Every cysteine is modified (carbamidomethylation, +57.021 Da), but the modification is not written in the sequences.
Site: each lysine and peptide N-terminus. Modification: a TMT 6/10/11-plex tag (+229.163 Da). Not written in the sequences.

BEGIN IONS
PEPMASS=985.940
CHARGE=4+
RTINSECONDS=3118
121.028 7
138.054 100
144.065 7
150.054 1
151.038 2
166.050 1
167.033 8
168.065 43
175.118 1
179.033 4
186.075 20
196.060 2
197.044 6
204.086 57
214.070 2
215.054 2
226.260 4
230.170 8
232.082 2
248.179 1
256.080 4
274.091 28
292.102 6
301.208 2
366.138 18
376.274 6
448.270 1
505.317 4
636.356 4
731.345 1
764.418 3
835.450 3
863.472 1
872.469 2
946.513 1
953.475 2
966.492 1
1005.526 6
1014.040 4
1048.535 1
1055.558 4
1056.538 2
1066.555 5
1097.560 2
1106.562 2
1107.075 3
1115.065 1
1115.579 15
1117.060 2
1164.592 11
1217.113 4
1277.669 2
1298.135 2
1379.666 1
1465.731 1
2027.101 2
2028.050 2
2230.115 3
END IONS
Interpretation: AFN[Glycan:HexNAc4Hex5NeuAc1]STLPTMAQMEK
Certainty: probable
Modifications: an N-glycan of composition HexNAc4Hex5NeuAc1 on N3; Bond coverage: 11 of 13; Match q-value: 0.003; Taxon: Homo sapiens; Precursor neutral mass: 3939.731 Da; Residues whose order the peaks leave open: S4-T5, P7-T8
Labelled peaks: y1 (376.274), y2 (505.317), y3 (636.356), y4 (764.418), y5 (835.450), y6 (966.492), y8 (1164.592), y9 (1277.669), y11 (1465.731), b1 (301.208), b2 (448.270), b6 (863.472), ox HexNAc fragment (138.054), ox HexNAc fragment (144.065), ox HexNAc-2H2O (168.065), ox HexNAc-H2O (186.075), ox HexNAc (204.086), ox NeuAc-H2O (274.091), ox NeuAc (292.102), ox HexHexNAc (366.138), Y0^2 (1014.040), Y1^2 (1115.579), Y2^2 (1217.113), Y3^2 (1298.135), Y1 (2230.115), tag ion (230.170)

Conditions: The sample derives from Homo sapiens. The sample: strain: SaOS-2; material: osteosarcoma cells; tmt mix: MST4 overexpression and empty vector control, three replicates each. Peptides were produced with trypsin as the protease. Acquisition: HCD on Orbitrap Fusion.